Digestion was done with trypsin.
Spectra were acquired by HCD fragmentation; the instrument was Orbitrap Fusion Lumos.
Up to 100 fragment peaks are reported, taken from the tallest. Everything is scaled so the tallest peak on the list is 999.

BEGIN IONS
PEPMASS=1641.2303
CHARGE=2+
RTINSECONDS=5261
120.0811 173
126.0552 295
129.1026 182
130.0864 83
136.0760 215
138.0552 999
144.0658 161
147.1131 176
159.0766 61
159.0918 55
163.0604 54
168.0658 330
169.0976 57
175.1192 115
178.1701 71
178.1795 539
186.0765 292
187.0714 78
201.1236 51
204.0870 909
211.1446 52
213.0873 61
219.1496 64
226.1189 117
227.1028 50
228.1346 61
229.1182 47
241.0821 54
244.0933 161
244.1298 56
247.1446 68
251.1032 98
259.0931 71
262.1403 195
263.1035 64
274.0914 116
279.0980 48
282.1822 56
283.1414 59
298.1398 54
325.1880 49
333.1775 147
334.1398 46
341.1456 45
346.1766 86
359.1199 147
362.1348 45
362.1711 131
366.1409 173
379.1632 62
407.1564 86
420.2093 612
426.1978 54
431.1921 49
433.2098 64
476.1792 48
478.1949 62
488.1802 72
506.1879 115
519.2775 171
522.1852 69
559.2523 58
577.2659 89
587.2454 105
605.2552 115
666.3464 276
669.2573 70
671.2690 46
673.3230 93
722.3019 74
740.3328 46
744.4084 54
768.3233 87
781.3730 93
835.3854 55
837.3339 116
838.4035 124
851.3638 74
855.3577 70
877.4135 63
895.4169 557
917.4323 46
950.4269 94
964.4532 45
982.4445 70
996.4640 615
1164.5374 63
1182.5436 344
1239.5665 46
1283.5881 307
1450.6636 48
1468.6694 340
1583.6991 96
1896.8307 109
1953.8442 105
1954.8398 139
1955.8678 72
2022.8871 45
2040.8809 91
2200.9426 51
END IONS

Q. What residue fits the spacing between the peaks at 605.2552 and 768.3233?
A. The step is 163.0681; tyrosine (Y) has residue mass 163.0633 and matches it.

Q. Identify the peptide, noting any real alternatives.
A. {"VFDAGDYSLLC(+57.02)SGPSEN(+0.98)GQTWTGGDFVSADK": "high, 99%"}

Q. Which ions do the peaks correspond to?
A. 996.4640 = y10+ | 420.2093 = y4+ | 895.4169 = y9+ | 1182.5436 = y11+ | 1468.6694 = y14+ | 1283.5881 = y12+ | 666.3464 = y6+ | 136.0760 = immonium Y | 262.1403 = y2+ | 129.1026 = y1-H2O+ | 147.1131 = y1+ | 120.0811 = immonium F | 519.2775 = y5+ | 244.0933 = int DAG | 333.1775 = y3+ | 359.1199 = int DAGD | 1954.8398 = y19+ isotope | 362.1711 = b3+ | 605.2552 = b6+ | 1896.8307 = y18+ | 1953.8442 = y19+ | 587.2454 = b6-H2O+ | 251.1032 = int YS | 1583.6991 = y15+ | 950.4269 = b9-H2O+ | 781.3730 = y7+ | 2040.8809 = y20+ | 577.2659 = a6+ | 768.3233 = b7+ | 407.1564 = int AGDY | 130.0864 = y1-NH3+ | 187.0714 = int DA | 855.3577 = b8+ | 247.1446 = b2+ | 433.2098 = b4+ | 219.1496 = a2+ | 263.1035 = int FD | 877.4135 = y9-H2O+ | 1164.5374 = y11-H2O+ | 159.0766 = int TG | 244.1298 = y2-H2O+ | 159.0918 = immonium W | 201.1236 = int SL | 279.0980 = int DY | 1450.6636 = y14-H2O+ | 334.1398 = int FDA | 2022.8871 = y20-H2O+

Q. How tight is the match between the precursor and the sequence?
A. The calculated m/z equals 1641.2144; accordingly, the error equals +9.7 ppm.

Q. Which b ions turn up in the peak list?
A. b2, b3, b4, b6, b7 and b8.

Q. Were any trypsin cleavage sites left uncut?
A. Zero.